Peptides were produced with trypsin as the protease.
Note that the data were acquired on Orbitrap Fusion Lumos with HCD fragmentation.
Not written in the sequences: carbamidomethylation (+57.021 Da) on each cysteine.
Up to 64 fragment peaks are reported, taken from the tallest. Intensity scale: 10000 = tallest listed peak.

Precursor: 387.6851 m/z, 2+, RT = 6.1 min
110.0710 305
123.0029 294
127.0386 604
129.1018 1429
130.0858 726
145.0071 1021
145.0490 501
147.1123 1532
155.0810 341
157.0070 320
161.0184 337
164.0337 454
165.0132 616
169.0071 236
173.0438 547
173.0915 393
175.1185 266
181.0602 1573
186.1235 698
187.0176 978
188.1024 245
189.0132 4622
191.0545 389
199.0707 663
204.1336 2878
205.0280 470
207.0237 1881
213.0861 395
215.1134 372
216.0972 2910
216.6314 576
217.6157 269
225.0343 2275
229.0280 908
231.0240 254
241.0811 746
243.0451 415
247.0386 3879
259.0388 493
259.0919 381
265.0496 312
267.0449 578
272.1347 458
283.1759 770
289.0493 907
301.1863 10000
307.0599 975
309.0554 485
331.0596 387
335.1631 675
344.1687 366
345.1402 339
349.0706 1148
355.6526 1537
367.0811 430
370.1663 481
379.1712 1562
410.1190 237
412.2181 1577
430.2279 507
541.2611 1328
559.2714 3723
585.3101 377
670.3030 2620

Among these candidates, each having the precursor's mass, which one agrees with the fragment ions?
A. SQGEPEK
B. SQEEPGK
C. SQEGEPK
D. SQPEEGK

Option B. Ion types: b and y; matched: 4 for A, 8 for B, 6 for C and 5 for D.

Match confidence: 99%
Peak labels:
| m/z | ion |
|---|---|
| 129.1018 | y1-H2O |
| 130.0858 | y1-NH3 |
| 147.1123 | y1 |
| 155.0810 | PG internal |
| 186.1235 | y2-H2O |
| 188.1024 | a2 |
| 199.0707 | b2-NH3 |
| 204.1336 | y2 |
| 216.0972 | b2 |
| 241.0811 | EE-H2O internal |
| 259.0919 | EE internal |
| 283.1759 | y3-H2O |
| 301.1863 | y3 |
| 335.1631 | y6-H2O^2 |
| 344.1687 | y6^2 |
| 345.1402 | b3 |
| 379.1712 | parent-NH3^2 |
| 412.2181 | y4-H2O |
| 430.2279 | y4 |
| 541.2611 | y5-H2O |
| 559.2714 | y5 |
| 670.3030 | y6-NH3 |